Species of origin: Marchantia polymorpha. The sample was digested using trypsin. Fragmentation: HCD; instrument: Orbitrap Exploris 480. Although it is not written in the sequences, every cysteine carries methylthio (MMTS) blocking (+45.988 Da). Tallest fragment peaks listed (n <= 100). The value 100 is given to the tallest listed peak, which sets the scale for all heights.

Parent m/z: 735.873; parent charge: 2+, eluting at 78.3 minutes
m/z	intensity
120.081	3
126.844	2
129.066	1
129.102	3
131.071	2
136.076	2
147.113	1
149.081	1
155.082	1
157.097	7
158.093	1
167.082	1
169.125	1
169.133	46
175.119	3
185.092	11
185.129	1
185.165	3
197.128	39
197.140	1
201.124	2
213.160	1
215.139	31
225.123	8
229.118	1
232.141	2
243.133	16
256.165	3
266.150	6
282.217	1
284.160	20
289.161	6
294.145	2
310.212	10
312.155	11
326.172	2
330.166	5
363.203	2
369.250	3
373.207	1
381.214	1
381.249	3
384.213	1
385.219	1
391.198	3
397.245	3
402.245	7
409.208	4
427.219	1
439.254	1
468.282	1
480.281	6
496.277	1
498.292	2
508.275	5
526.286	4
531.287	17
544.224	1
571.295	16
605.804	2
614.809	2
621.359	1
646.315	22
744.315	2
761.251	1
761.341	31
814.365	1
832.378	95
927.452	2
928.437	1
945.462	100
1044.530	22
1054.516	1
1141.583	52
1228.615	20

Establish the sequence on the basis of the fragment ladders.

The 2+ precursor at m/z 735.873 corresponds to a neutral mass of 1469.731 Da.

From the C-terminus, the y series, with water plus one proton (19.018) as its origin:
y1 175.119: +156.101 = R
y2 232.141: +57.022 = G
y3 289.161: +57.020 = G
y4 402.245: +113.084 = L/I
y5 531.287: +129.042 = E
y6 646.315: +115.028 = D
y7 761.341: +115.026 = D
y8 832.378: +71.037 = A
y9 945.462: +113.084 = L/I
y10 1044.530: +99.068 = V
y11 1141.583: +97.053 = P
y12 1228.615: +87.032 = S
Subtracting the last y ion from MH+: 242.12 = a gap (could be E + L/I, or K + N, in either order)

For the b series, read from the N-terminus and start from a proton (1.007):
b2 243.133: +242.126 = a gap (could be E + L/I, or K + N, in either order)
b3 330.166: +87.033 = S
b4 427.219: +97.053 = P
b5 526.286: +99.067 = V

Putting the steps together: [242.126 Da]SPVLADDELGGR. This is not a full sequence. L is written for L/I.

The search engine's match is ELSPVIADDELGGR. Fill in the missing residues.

242.126: EL, 242.127 by calculation
Its calculated mass is 1469.736 Da, and the precursor gives 1469.731.

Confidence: 99%
Fragment ions: 175.119 y1; 232.141 y2; 289.161 y3; 402.245 y4; 531.287 y5; 646.315 y6; 761.341 y7; 832.378 y8; 945.462 y9; 1044.530 y10; 1141.583 y11; 571.295 y11++; 1228.615 y12; 614.809 y12++; 243.133 b2; 330.166 b3; 427.219 b4; 526.286 b5; 158.093 y1-NH3; 385.219 y4-NH3; 744.315 y7-NH3; 814.365 y8-H2O; 927.452 y9-H2O; 928.437 y9-NH3; 605.804 y12-H2O++; 225.123 b2-H2O; 312.155 b3-H2O; 409.208 b4-H2O; 508.275 b5-H2O; 621.359 b6-H2O; 215.139 a2; 498.292 a5; 157.097 SP-CO internal; 167.082 SP-H2O internal; 169.133 PV-CO internal; 185.092 SP internal; 185.129 IA internal; 185.165 VI-CO internal; 197.128 PV internal; 201.124 LS internal; 213.160 VI internal; 266.150 SPV-H2O internal; 284.160 SPV internal; 310.212 PVI internal; 381.249 PVIA internal; 397.245 LSPV internal; 496.277 PVIAD internal